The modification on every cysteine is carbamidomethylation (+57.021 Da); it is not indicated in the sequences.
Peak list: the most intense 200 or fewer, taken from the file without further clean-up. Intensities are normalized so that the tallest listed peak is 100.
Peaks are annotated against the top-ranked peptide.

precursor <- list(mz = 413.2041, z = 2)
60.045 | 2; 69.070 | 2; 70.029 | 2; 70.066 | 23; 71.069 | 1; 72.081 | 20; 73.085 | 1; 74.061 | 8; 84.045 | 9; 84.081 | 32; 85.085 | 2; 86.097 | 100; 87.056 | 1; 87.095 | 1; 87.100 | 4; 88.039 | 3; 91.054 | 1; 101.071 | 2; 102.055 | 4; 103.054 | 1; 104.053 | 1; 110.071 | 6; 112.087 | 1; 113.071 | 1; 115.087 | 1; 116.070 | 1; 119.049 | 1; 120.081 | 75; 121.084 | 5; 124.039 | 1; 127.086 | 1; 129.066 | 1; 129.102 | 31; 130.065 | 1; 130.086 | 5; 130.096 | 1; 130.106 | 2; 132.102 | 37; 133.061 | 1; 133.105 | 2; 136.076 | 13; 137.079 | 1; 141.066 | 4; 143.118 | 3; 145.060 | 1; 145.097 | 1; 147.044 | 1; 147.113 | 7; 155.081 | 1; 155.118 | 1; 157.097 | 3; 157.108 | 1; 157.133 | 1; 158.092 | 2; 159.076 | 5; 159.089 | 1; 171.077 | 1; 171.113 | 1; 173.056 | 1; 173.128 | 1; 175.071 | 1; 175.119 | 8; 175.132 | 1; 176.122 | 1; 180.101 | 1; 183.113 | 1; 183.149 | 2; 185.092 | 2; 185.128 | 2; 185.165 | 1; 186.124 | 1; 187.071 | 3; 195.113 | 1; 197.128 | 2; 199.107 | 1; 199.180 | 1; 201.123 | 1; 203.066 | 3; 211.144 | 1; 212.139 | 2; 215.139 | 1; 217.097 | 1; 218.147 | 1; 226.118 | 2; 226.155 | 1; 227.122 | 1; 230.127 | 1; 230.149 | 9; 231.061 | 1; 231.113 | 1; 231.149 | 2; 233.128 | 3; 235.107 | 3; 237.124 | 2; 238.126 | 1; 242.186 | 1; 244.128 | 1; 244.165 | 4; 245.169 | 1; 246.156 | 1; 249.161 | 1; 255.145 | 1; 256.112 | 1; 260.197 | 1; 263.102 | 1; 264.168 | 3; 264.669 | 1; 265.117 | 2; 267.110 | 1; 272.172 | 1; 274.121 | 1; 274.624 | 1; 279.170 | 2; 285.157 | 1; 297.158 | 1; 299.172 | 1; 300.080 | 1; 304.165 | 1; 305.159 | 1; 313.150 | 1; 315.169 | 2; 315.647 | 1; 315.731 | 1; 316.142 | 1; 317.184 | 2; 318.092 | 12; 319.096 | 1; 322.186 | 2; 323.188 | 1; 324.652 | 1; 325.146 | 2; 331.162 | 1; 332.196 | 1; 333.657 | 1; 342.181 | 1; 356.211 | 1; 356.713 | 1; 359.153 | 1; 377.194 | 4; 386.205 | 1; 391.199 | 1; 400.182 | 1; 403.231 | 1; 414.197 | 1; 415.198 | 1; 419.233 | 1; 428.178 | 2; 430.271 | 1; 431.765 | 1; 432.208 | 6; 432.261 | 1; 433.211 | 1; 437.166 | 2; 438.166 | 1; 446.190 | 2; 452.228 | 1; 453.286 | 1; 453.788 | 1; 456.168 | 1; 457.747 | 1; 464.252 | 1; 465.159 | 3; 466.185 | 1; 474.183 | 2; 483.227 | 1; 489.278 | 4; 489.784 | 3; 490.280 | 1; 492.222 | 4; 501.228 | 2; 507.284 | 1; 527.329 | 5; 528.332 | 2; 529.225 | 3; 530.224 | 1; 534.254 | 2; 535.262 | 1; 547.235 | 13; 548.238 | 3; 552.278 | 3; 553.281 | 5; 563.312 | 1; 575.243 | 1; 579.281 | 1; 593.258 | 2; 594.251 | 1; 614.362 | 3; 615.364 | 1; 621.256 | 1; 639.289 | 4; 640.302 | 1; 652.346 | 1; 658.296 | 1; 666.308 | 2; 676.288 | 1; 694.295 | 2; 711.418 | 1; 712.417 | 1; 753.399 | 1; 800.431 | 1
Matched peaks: 60.045 is imm(S) | 74.061 is a1 | 84.081 is imm(K-NH3) | 85.085 is imm(K-NH3) isotope | 86.097 is imm(L/I) | 87.100 is imm(L/I) isotope | 88.039 is imm(D) | 120.081 is imm(F) | 121.084 is imm(F) isotope | 132.102 is y1 | 133.105 is y1 isotope | 175.071 is internal-SD-CO | 203.066 is internal-SD | 212.139 is b2-H2O | 230.149 is b2 | 231.061 is internal-DD | 235.107 is internal-DF-CO | 263.102 is internal-DF | 265.117 is b5-H2O++ | 274.121 is b5++ | 274.624 is b5++ isotope | 279.170 is y2 | 299.172 is b3-H2O | 300.080 is internal-SDD-H2O | 313.150 is internal-KSD-H2O | 317.184 is b3 | 318.092 is internal-SDD | 319.096 is internal-SDD isotope | 331.162 is internal-KSD | 432.208 is b4 | 433.211 is b4 isotope | 446.190 is internal-KSDD | 465.159 is internal-SDDF | 529.225 is b5-H2O | 530.224 is b5-H2O isotope | 547.235 is b5 | 548.238 is b5 isotope | 676.288 is b6-H2O
Peptide call: TKSDDFL [probable]
Modifications: none | Calculated mass: 824.3916 Da | Precursor error: +2.5 ppm | Cleavages seen: 5 of 6 | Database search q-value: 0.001 | Observed mass: 824.394 Da

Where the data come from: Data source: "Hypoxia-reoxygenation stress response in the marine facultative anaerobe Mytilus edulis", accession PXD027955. Species sampled: Mytilus edulis. The sample: material: digestive gland mitochondria; extract: phosphoprotein enrichment; treatment: hypoxia-reoxygenation (10 min anoxia, 15 min reoxygenation). The protease used was trypsin. MS/MS acquired on Q Exactive.